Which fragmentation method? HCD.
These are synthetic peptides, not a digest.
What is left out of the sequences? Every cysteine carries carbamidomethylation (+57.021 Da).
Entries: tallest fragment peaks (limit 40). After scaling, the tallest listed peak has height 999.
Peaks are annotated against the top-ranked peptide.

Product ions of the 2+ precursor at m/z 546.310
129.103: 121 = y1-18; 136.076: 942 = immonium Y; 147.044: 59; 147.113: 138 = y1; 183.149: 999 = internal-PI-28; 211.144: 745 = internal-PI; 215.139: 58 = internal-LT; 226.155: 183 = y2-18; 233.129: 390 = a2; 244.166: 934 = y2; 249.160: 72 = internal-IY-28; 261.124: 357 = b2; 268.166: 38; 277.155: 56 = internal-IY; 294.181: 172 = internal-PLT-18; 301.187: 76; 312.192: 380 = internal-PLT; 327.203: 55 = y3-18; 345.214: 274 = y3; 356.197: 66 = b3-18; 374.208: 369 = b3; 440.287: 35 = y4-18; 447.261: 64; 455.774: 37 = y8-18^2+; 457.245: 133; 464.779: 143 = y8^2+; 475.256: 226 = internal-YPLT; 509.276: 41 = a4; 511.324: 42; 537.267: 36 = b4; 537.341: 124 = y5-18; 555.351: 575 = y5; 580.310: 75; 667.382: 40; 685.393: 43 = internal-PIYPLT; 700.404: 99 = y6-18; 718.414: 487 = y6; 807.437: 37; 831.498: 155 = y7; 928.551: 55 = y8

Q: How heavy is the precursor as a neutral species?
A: 1090.605 Da, which is the difference m/z − 1.00728 multiplied by 2.

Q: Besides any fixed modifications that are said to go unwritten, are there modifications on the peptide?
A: None.

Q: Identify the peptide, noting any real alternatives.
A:
  YPIYPLTPK [secure, 99%]

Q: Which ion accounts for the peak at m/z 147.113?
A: m/z 147.113: y1, the last residue (K), charge 1+.

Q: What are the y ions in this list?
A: y1, y2, y3, y5, y6, y7 and y8.

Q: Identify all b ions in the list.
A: b2, b3 and b4.